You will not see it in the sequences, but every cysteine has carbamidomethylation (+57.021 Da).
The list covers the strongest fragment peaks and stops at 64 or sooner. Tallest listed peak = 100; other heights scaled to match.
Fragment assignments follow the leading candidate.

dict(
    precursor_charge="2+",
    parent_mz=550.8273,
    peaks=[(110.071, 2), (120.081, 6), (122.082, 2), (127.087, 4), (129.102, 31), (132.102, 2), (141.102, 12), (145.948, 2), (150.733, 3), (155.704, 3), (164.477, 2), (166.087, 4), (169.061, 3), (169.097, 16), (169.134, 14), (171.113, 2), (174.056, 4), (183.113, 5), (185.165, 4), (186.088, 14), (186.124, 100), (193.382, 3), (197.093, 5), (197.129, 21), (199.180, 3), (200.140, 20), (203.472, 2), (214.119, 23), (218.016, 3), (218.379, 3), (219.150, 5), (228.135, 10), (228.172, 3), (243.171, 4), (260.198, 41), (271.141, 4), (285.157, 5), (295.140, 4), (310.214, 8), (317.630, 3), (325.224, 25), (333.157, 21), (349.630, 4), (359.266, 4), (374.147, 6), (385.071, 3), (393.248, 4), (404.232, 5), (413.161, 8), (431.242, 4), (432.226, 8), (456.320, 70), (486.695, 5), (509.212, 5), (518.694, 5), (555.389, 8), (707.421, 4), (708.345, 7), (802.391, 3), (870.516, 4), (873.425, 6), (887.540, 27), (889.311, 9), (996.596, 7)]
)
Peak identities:
* 132.102 = y(1)
* 260.198 = y(2)
* 359.266 = y(3)
* 456.320 = y(4)
* 555.389 = y(5)
* 887.540 = y(8)
* 214.119 = b(2)
* 271.141 = b(3)
* 243.171 = y(2)-NH3
* 870.516 = y(8)-NH3
* 197.093 = b(2)-NH3
* 186.124 = a(2)
* 169.134 = int. VP-CO
* 186.088 = int. GQ
* 197.129 = int. VP
* 228.172 = int. VK
* 285.157 = int. VGQ
* 325.224 = int. PVK
* 333.157 = int. GQF
* 432.226 = int. VGQF
* 120.081 = Imm-F
Leading candidate: NVGQFVPVKL (0.99)
Modifications: none
Calculated monoisotopic mass: 1099.6390 Da
Precursor error: +1.0 ppm
Matched intensity: 62%
Bond coverage: 7 of 9
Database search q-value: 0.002
Measured neutral mass: 1099.640 Da

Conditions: Taxonomy: Caenorhabditis elegans. Proteins were cut into peptides with chymotrypsin.